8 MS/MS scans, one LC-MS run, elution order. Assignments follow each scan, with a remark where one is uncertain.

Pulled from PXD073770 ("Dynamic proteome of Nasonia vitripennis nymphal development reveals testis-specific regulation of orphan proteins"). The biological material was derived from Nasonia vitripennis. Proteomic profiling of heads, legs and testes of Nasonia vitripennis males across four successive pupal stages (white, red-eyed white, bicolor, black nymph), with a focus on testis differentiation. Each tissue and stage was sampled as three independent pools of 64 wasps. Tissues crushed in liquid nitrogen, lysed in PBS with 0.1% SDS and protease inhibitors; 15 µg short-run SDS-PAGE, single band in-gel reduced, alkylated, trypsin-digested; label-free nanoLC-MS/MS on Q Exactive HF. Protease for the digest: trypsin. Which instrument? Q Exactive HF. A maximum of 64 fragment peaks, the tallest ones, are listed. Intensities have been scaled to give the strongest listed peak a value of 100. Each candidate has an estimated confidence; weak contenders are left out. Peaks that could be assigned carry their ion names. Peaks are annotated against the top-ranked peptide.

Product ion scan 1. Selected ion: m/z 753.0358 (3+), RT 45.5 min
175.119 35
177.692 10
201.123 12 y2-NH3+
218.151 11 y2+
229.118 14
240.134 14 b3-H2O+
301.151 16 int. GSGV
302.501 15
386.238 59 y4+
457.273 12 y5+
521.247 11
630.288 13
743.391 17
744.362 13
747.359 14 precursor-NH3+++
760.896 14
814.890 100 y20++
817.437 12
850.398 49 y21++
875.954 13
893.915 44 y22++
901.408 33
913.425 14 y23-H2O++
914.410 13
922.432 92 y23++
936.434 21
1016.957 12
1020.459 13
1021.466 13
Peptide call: IGSGVGSAPAGGAPAAAAGAAAEAPAAK plus a calcium ion in place of two protons (+37.947 Da), site not determined (confidence 0.40)

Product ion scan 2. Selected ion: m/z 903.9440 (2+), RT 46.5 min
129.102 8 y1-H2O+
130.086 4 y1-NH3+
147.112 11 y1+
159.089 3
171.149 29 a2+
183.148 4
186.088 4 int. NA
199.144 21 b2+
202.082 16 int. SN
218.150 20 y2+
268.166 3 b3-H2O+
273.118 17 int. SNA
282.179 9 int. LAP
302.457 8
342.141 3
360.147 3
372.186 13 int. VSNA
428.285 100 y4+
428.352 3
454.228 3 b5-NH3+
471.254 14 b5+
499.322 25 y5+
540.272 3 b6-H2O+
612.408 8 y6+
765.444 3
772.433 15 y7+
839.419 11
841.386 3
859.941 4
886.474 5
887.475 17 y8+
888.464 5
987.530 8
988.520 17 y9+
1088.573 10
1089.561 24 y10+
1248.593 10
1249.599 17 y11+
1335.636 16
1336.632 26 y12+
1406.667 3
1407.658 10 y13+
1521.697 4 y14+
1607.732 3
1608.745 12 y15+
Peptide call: VVSNASC(cam)TTN(deam)C(cam)LAPLAK (confidence 0.45) / VVSNASC(cam)TTNC(cam)LAPLAK at M+1 (confidence 0.25) / VVSN(deam)ASC(cam)TTNC(cam)LAPLAK (confidence 0.10)

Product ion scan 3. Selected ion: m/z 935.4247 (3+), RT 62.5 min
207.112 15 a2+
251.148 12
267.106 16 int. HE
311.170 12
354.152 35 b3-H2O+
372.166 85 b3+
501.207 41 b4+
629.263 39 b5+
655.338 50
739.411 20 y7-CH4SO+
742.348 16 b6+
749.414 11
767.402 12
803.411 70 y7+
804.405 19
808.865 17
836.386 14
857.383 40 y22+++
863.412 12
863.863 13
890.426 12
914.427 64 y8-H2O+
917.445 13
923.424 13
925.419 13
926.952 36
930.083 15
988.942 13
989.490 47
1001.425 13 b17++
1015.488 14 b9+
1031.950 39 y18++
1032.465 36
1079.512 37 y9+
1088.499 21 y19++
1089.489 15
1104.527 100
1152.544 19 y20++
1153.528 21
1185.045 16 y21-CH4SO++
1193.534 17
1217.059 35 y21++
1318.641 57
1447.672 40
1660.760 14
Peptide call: AYHEQLSVSEITNAC(cam)FEPANQM(ox)VK with a sodium ion in place of a proton (+21.982 Da) (unlocalised) (confidence 0.40)

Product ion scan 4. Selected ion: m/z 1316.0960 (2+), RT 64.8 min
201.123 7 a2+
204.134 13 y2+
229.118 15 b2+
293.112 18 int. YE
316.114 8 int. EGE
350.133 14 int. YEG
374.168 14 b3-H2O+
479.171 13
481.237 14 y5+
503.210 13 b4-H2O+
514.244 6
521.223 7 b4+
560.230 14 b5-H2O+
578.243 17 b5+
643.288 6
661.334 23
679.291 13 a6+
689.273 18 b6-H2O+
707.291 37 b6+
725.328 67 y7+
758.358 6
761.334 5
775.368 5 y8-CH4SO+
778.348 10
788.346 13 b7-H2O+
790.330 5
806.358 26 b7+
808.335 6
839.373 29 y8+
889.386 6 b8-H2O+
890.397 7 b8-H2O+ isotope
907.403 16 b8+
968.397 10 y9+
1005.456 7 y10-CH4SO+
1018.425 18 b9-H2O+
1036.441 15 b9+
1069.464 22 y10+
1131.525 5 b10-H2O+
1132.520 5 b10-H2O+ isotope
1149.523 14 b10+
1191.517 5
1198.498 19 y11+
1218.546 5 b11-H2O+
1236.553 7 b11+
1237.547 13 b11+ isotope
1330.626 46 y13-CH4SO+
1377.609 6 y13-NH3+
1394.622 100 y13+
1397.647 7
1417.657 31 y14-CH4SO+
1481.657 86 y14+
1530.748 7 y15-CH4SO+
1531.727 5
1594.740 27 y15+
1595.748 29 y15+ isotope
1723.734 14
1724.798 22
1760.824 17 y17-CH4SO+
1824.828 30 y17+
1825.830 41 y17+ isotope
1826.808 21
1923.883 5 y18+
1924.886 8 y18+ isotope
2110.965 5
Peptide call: EVYEGEVTELSPVETENPM(ox)GGYGK at M+1 (confidence 0.98)
Elemental formula: C113H172N26O44S
Monoisotopic mass: 2629.1741 Da

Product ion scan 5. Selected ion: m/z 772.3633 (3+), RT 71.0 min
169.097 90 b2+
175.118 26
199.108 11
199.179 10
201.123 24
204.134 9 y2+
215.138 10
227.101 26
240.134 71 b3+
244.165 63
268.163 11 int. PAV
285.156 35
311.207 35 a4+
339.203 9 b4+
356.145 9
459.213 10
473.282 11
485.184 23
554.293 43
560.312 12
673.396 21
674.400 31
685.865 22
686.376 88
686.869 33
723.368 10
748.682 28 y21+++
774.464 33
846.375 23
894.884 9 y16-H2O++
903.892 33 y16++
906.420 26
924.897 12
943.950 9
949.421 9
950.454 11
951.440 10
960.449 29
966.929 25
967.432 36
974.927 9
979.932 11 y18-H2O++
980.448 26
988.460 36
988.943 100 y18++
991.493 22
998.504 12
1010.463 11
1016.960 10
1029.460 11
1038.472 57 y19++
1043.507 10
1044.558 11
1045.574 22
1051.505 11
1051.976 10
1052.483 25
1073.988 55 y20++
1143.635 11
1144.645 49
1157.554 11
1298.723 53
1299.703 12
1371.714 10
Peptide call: APAVGIDLGTTYSC(cam)VGVFQHGK with a calcium ion in place of two protons (+37.947 Da); the site is not settled (confidence 0.40)

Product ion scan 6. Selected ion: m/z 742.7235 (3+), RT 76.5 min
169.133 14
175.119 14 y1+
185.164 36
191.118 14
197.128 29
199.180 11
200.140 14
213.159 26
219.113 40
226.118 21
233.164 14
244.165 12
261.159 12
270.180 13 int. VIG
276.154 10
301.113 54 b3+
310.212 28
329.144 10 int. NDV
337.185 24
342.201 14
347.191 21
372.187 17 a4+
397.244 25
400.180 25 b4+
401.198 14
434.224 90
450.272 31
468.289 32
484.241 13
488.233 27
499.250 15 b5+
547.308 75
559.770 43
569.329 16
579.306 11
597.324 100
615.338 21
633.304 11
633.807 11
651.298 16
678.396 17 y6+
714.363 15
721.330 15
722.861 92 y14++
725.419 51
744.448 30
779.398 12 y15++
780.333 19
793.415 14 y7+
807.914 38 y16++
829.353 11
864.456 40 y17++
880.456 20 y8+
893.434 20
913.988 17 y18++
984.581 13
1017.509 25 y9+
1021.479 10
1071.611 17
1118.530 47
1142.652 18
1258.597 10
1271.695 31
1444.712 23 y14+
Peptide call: ANDVVIGLPSSGVHSN(deam)GFSLVR (confidence 0.98)
Elemental formula: C97H156N28O32
Monoisotopic mass: 2225.1440 Da

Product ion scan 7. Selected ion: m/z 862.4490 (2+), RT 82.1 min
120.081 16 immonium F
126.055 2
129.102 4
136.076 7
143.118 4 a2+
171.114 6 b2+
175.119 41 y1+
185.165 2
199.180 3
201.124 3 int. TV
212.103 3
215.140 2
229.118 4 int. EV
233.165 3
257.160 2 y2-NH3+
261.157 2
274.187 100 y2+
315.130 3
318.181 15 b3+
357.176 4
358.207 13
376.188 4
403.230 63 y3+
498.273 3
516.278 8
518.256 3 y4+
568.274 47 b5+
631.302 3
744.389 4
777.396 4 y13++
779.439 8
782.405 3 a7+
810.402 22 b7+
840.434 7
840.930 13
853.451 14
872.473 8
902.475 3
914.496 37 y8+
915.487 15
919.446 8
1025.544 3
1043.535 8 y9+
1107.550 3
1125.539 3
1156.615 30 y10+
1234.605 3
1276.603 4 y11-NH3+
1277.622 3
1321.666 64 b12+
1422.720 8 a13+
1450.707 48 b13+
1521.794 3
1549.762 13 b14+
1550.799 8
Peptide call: AVFIDLEPTVVDEVR with a sodium ion in place of a proton (+21.982 Da); the site is not settled (confidence 0.90)

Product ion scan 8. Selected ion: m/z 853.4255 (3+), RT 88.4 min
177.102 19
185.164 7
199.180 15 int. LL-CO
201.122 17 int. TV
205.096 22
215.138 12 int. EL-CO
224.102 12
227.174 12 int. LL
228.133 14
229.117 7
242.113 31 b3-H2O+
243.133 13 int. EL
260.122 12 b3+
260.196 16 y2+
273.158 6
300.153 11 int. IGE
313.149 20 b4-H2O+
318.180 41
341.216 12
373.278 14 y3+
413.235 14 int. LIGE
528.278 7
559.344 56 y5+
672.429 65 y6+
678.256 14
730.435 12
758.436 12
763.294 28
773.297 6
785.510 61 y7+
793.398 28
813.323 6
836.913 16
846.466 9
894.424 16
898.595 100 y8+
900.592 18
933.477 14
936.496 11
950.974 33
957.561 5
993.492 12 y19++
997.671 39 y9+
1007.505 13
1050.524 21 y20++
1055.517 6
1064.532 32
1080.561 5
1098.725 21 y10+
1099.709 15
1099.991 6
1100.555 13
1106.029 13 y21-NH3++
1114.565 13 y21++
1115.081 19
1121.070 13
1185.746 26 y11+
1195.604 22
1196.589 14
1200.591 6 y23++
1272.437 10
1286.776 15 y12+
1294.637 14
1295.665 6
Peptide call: ASTAQNDMTGDGTTSTVLLIGELLK, carrying a sodium ion in place of a proton (+21.982 Da) at an undetermined site (confidence 0.90)